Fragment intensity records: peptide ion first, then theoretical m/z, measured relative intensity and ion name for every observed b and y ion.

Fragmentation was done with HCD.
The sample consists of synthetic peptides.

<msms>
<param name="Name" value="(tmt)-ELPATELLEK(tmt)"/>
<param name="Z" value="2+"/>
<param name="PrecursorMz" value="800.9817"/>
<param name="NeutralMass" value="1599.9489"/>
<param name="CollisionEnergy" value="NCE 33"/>
<mz_array>359.213 376.276 472.297 505.318 565.337 569.350 618.402 621.879 640.387 731.486 741.434 860.529 870.477 961.577 983.561 1032.614 1096.645 1129.667 1225.688 1242.751</mz_array>
<intensity_array>76 50 100 19 7 5 17 7 10 14 7 7 17 10 10 7 10 79 14 14</intensity_array>
<label>"b1" "y1" "b2" "y2" "y8^2" "b3" "y3" "y9^2" "b4" "y4" "b5" "y5" "b6" "y6" "b7" "y7" "b8" "y8" "b9" "y9"</label>
</msms>

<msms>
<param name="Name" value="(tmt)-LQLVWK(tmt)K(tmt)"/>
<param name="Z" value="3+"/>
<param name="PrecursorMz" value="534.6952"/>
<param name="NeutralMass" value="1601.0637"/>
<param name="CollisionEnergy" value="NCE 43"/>
<mz_array>343.254 367.270 376.276 460.310 471.313 509.844 566.386 584.397 613.905 630.416 683.465 733.534 869.545 919.613 1018.681 1131.765</mz_array>
<intensity_array>78 9 85 38 100 31 28 77 10 48 62 19 13 29 14 6</intensity_array>
<label>"b1" "y2^2" "y1" "y3^2" "b2" "y4^2" "y5^2" "b3" "b6^2" "y6^2" "b4" "y2" "b5" "y3" "y4" "y5"</label>
</msms>

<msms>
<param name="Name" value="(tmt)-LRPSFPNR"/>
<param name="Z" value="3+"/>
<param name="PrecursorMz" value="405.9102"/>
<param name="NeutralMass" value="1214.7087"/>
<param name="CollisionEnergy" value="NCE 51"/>
<mz_array>175.119 193.611 250.181 289.162 298.708 342.224 343.254 386.215 533.283 620.315 717.368</mz_array>
<intensity_array>100 1 15 15 11 12 47 39 6 11 8</intensity_array>
<label>"y1" "y3^2" "b2^2" "y2" "b3^2" "b4^2" "b1" "y3" "y4" "y5" "y6"</label>
</msms>

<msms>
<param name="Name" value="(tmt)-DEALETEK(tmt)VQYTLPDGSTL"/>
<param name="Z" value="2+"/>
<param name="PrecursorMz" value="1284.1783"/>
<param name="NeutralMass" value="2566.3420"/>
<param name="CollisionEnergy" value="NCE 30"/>
<mz_array>233.150 345.197 474.240 545.277 589.283 658.361 702.367 737.414 787.404 801.443 803.415 882.975 888.451 933.498 966.478 990.041 1017.494 1038.567 1094.536 1096.080 1124.591 1168.107 1218.631 1374.752 1473.820 1550.863 1601.879 1764.942 1865.990 1979.074</mz_array>
<intensity_array>2 18 13 10 100 11 14 13 15 24 3 28 4 55 3 63 7 1 3 34 4 7 4 6 7 1 5 3 3 5</intensity_array>
<label>"y2" "b1" "b2" "b3" "y6" "b4" "y7" "b9^2" "b5" "b10^2" "y8" "b11^2" "b6" "b12^2" "y9" "b13^2" "b7" "b14^2" "y10" "b15^2" "b16^2" "b17^2" "b18^2" "b8" "b9" "y12" "b10" "b11" "b12" "b13"</label>
</msms>

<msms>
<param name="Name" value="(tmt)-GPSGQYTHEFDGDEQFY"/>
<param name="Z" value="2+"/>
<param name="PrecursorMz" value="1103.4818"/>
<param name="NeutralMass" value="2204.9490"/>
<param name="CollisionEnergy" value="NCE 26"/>
<mz_array>182.081 287.192 329.150 457.208 471.276 528.298 529.267 586.251 593.788 656.357 667.322 724.836 753.347 758.299 810.860 819.420 873.326 875.381 920.468 939.411 1012.945 1020.395 1057.526 1149.437 1186.569 1286.496 1333.637 1387.544 1448.664 1505.686</mz_array>
<intensity_array>3 6 3 4 3 2 5 2 20 9 15 34 9 4 65 13 2 50 16 100 63 6 20 2 14 5 6 1 6 1</intensity_array>
<label>"y1" "b1" "y2" "y3" "b3" "b4" "b8^2" "y4" "b9^2" "b5" "b10^2" "b11^2" "b12^2" "y6" "b13^2" "b6" "y7" "b14^2" "b7" "b15^2" "b16^2" "y8" "b8" "y9" "b9" "y10" "b10" "y11" "b11" "b12"</label>
</msms>

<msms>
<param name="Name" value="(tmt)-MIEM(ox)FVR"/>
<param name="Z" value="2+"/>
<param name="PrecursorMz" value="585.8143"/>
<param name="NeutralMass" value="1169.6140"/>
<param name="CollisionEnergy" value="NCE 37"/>
<mz_array>175.119 274.187 361.211 421.256 474.295 568.291 603.337 697.334 750.373 897.441 996.510</mz_array>
<intensity_array>100 11 37 11 27 4 57 4 25 15 7</intensity_array>
<label>"y1" "y2" "b1" "y3" "b2" "y4" "b3" "y5" "b4" "b5" "b6"</label>
</msms>

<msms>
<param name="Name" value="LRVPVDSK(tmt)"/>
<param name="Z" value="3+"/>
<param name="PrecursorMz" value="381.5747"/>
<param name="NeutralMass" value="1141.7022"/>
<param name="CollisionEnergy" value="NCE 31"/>
<mz_array>185.134 232.158 233.660 270.192 369.261 376.276 463.308 466.314 515.316 565.382 578.335 677.403 680.409</mz_array>
<intensity_array>6 6 11 22 100 44 50 3 2 12 54 2 11</intensity_array>
<label>"b3^2" "y2^2" "b4^2" "b2" "b3" "y1" "y2" "b4" "y7^2" "b5" "y3" "y4" "b6"</label>
</msms>

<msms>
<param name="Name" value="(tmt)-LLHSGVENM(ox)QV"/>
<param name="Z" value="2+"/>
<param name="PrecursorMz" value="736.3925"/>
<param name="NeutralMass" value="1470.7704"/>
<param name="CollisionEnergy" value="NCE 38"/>
<mz_array>118.086 246.145 343.254 369.229 393.180 418.763 456.338 483.285 507.223 540.306 593.397 613.824 677.853 680.429 737.451 836.519 965.562 1079.605 1226.640</mz_array>
<intensity_array>2 9 32 61 8 37 57 66 2 100 51 32 5 24 37 32 24 23 2</intensity_array>
<label>"y1" "y2" "b1" "b5^2" "y3" "b6^2" "b2" "b7^2" "y4" "b8^2" "b3" "b9^2" "b10^2" "b4" "b5" "b6" "b7" "b8" "b9"</label>
</msms>